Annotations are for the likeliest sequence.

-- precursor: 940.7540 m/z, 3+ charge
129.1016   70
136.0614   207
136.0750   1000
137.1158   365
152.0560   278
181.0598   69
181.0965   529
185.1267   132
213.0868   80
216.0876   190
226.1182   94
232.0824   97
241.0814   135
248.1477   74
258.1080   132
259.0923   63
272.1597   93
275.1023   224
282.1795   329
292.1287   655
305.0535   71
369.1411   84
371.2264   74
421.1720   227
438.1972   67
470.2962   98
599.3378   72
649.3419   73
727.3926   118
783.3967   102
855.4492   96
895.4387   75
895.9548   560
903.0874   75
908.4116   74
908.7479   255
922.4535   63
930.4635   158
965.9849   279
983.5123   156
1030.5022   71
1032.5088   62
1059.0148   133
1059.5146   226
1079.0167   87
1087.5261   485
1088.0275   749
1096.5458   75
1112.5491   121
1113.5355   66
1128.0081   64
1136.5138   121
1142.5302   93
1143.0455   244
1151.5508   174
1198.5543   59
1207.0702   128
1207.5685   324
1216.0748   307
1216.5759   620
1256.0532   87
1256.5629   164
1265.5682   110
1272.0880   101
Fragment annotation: 185.1267 [y1+] | 272.1597 [y2+] | 371.2264 [y3+] | 470.2962 [y4+] | 599.3378 [y5+] | 727.3926 [y6+] | 855.4492 [y7+] | 983.5123 [y8+] | 1112.5491 [y9+] | 783.3967 [y12++] | 895.9548 [y14++] | 1136.5138 [y19++] | 292.1287 [b2+] | 421.1720 [b3+] | 930.4635 [y15-H3PO4++] | 965.9849 [y16-H3PO4++] | 1030.5022 [y17-H3PO4++] | 1059.0148 [y18-H3PO4++] | 1087.5261 [y19-H3PO4++] | 1128.0081 [y19-NH3++] | 1151.5508 [y20-H3PO4++] | 1216.0748 [y21-H3PO4++] | 1256.0532 [y21-H2O++] | 1256.5629 [y21-NH3++] | 275.1023 [b2-NH3+] | 226.1182 [int(PQ)] | 258.1080 [int(QE)] | 136.0750 [Y immonium] | 1059.5146 [y18-H3PO4++ 13C] | 1088.0275 [y19-H3PO4++ 13C] | 1113.5355 [y9+ 13C] | 1216.5759 [y21-H3PO4++ 13C]
Best match: YQEQGGEAS[Phospho]PQR[Label:13C(6)15N(4)]TWEQQQEVVSR[Label:13C(6)15N(4)], 0.99
PTMs: phosphorylation on S9, a heavy SILAC label on R12 and a heavy SILAC label on R23
Monoisotopic mass: 2819.2415 Da
Error: -0.5 ppm
Intensity explained: 62%
From protein: Drebrin-like protein (DBNL, Q9UJU6)
Protein's organism: Homo sapiens
Order taken from the database: Y1-Q2, G5-S9, P10-Q11, R12-W14

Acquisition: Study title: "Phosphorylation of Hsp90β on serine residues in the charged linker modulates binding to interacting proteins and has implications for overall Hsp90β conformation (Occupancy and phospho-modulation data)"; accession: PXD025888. In terms of species, the sample is from Homo sapiens. Instrument used: Orbitrap Fusion.